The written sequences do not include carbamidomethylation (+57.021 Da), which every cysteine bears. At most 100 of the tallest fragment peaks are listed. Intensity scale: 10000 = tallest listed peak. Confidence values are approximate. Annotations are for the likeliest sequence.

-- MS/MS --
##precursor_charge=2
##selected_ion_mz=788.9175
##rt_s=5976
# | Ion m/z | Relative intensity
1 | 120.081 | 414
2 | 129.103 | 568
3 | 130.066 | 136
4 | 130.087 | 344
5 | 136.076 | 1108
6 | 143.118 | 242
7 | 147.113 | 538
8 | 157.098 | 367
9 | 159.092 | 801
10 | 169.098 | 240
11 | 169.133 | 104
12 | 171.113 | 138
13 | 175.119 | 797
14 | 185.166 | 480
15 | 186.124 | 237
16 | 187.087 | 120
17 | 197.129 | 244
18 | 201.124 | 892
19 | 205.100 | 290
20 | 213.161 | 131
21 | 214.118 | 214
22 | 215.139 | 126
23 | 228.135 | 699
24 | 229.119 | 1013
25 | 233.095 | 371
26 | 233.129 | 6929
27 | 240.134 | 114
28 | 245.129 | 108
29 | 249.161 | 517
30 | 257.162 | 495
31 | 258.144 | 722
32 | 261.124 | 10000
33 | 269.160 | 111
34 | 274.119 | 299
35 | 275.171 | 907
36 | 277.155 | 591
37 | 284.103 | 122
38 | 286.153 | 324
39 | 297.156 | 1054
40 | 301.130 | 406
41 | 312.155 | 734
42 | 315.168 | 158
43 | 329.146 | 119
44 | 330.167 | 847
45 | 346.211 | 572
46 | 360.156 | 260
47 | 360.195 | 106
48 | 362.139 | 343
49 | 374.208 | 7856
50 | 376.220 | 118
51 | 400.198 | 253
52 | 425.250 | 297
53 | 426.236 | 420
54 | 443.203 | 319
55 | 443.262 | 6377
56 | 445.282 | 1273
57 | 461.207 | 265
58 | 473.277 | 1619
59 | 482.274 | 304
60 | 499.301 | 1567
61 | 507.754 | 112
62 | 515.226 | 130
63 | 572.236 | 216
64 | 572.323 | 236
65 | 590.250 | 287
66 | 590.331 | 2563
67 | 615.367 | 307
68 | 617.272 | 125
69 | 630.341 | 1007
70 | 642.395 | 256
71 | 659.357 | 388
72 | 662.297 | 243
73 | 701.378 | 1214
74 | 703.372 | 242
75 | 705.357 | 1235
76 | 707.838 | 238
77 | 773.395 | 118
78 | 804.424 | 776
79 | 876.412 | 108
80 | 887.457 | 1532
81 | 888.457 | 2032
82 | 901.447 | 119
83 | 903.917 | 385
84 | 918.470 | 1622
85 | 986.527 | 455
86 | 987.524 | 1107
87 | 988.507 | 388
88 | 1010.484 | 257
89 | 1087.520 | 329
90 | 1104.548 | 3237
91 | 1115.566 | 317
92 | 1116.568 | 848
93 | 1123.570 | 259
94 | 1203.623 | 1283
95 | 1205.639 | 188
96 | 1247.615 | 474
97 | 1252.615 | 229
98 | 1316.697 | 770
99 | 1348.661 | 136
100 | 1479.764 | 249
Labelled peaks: 261.124 = b2; 374.208 = b3; 233.129 = a2; 443.262 = y4; 1104.548 = y9; 590.331 = y5; 918.470 = y8; 473.277 = b4; 1203.623 = y10; 445.282 = a4; 705.357 = y6; 136.076 = Imm-Y; 297.156 = int(PAQ); 275.171 = y2; 159.092 = Imm-W; 804.424 = y7; 1316.697 = y11; 258.144 = y2-NH3; 277.155 = int(YL); 346.211 = y3; 129.103 = y1-H2O; 147.113 = y1; 249.161 = int(YL-CO); 257.162 = y2-H2O; 185.166 = int(LV-CO); 426.236 = y4-NH3; 120.081 = Imm-F; 301.130 = int(WN); 659.357 = b5; 130.087 = y1-NH3; 1087.520 = y9-NH3; 286.153 = int(VW); 425.250 = y4-H2O; 360.156 = int(DFP); 400.198 = int(VWN); 1479.764 = y12; 169.098 = int(PA); 186.124 = int(NV-CO); 214.118 = int(NV); 213.161 = int(LV); 515.226 = int(WNVD); 901.447 = y8-NH3; 329.146 = int(NVD); 773.395 = b6; 245.129 = int(FP)
Proposed peptides: {"PYLVWNVDFPAQK": 0.90}
Molecular formula: C77H109N17O19 | Monoisotopic mass: 1575.8086 Da | Precursor mass error: +7.5 ppm | Intensity explained: 71% | Backbone bonds with an ion: 12 of 12 | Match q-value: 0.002 | Species: Paracoccus denitrificans | Observed mass: 1575.820 Da | Residues the ladder does not order: none

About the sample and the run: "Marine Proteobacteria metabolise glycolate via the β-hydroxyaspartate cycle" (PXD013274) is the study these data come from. Sample species: Paracoccus denitrificans PD1222. Enzyme used for proteolysis: trypsin. Instrument = Q Exactive.